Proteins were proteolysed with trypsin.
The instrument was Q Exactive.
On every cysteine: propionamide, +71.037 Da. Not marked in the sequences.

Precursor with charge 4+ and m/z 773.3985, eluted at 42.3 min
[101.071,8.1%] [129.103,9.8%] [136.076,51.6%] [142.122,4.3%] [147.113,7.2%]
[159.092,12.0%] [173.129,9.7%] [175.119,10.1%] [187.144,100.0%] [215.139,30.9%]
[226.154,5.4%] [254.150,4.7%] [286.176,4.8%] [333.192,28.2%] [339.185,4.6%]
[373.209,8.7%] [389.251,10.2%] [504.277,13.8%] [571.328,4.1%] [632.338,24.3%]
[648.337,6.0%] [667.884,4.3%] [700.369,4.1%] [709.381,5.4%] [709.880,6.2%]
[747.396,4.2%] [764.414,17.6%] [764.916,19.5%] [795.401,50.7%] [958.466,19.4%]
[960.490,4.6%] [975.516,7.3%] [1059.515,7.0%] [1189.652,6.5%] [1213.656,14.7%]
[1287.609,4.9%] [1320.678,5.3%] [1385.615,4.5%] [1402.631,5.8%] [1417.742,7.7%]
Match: TIASLTPHLDKGDILIDGGNTYYQDTIR
How sure: strong, 90%
Molecular formula: C136H216N36O46; Calculated mass: 3089.5669 Da; Share of listed intensity explained: 63%; Cleavages seen: 12 of 27
Assignments: 101.071 immonium Q, 136.076 immonium Y, 175.119 y1, 187.144 a2, 215.139 b2, 286.176 b3, 373.209 b4, 389.251 y3, 504.277 y4, 632.338 y5, 795.401 y6, 958.466 y7, 1059.515 y8, 1287.609 y11, 1402.631 y12